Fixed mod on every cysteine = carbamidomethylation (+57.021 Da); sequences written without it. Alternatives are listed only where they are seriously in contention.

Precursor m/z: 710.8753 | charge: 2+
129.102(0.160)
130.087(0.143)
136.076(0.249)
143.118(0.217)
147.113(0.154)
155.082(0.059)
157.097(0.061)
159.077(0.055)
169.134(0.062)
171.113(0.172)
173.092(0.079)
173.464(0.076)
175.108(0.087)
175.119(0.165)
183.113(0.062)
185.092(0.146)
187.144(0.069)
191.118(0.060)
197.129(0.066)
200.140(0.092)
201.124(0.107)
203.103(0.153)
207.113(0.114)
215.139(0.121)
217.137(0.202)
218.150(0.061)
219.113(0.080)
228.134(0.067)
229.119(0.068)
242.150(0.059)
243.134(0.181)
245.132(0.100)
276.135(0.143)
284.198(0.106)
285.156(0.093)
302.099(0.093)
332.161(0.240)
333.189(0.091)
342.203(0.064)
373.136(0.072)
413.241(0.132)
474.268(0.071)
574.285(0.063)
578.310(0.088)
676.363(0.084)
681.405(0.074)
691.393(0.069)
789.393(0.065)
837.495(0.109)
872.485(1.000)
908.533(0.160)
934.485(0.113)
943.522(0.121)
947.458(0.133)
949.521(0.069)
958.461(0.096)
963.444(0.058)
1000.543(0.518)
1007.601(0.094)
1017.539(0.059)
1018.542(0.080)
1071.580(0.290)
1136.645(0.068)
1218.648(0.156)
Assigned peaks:
  175.108 a2
  175.119 y1
  185.092 b2-H2O
  203.103 b2
  276.135 internal FAG
  332.161 b3-H2O
  333.189 y3
  676.363 y6
  872.485 y8
  943.522 y9
  1000.543 y10
  1071.580 y11
  1218.648 y12
Sequences that fit:
  TTFAGAPVTLEGTR [99%]
PTMs: none
Theoretical neutral mass: 1419.7358 Da
Matched intensity: 39%
Bond coverage: 8 of 13
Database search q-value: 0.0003
Observed mass: 1419.736 Da
Residues the ladder does not order: P7-V8, T9-E11, G12-T13

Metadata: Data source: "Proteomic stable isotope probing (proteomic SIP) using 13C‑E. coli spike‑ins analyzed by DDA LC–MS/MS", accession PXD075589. Conditions of this sample: organism: mouse gut microbiome with Escherichia coli spike-in; material: feces peptides spiked with E. coli peptides; treatment: 13C-labeled E. coli peptide spike-in; dose: 2 atom% 13C. Digested with trypsin. Recorded with HCD fragmentation (instrument: Orbitrap Fusion).